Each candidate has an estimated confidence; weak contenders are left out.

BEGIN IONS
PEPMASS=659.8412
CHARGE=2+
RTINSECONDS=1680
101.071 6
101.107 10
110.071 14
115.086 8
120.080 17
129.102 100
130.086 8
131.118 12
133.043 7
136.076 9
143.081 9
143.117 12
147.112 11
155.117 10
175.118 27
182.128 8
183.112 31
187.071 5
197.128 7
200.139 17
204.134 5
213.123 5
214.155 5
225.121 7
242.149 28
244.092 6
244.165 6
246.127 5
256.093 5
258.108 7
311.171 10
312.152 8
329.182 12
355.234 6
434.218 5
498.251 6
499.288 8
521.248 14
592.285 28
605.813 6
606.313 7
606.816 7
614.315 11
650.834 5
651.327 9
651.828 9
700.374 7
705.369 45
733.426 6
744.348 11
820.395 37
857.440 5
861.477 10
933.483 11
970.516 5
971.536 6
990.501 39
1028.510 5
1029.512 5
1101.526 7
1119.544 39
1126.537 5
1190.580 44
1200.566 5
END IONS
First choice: KAEGLDLASC(+57.02)VR
Est. probability: 99%
PTMs: carbamidomethylation on C10
Error: -2.5 ppm
Explained intensity: 53%
Cleavages seen: 10 of 11
Protein: ATP-dependent RNA helicase DDX55 (DDX55, Q8NHQ9)
Position in protein: 152-163
Protein's organism: Homo sapiens
Precursor neutral mass: 1317.668 Da
Order not fixed by the main ion series: C10-V11
Fragment ions: a1 = 101.107, imm. C(cam) = 133.043, y1 = 175.118, b2-H2O = 182.128, b2-NH3 = 183.112, int(EG) = 187.071, b2 = 200.139, int(AEG) = 258.108, b3-H2O = 311.171, b3-NH3 = 312.152, b3 = 329.182, y3 = 434.218, b5 = 499.288, y4 = 521.248, y5 = 592.285, b6 = 614.315, parent-H2O^2 = 650.834, parent-NH3^2 = 651.327, parent-NH3^2 isotope = 651.828, y6 = 705.369, y7 = 820.395, y8 = 933.483, y9 = 990.501, y10-H2O = 1101.526, y10 = 1119.544, y11 = 1190.580

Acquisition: In terms of species, the sample is from Homo sapiens. Sample details: run type: fraction series; strain: MHCC97H; material: cells; health: hepatocellular carcinoma; method: Q Exactive, data-dependent LC-MS/MS. Fragmentation was done with HCD.